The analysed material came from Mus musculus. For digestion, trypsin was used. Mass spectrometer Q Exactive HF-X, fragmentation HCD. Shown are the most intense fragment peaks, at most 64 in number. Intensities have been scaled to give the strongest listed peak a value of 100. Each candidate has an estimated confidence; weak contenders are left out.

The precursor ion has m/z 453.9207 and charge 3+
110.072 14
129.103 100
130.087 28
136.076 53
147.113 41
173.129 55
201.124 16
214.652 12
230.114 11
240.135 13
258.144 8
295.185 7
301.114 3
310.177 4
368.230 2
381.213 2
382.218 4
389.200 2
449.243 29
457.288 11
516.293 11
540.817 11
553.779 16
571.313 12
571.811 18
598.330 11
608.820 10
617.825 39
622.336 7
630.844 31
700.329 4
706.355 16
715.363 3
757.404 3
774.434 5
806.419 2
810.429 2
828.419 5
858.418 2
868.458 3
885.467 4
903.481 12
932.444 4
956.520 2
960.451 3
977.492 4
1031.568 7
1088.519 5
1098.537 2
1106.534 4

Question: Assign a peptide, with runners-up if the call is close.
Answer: VTQKEELEKQK (99%)

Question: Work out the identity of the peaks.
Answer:
- 129.10: y1-18
- 130.09: y1-17
- 147.11: y1
- 173.13: a2
- 201.12: b2
- 230.11: internal TQ
- 258.14: y2-17
- 516.29: y8^2+
- 571.31: y9-18^2+
- 571.81: y9-17^2+
- 622.34: y10-17^2+
- 630.84: y10^2+
- 715.36: b6
- 757.40: y6-17
- 774.43: y6
- 810.43: b7-18
- 885.47: y7-18
- 903.48: y7
- 1031.57: y8

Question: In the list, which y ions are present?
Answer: y1, y6, y7, y8 and y10.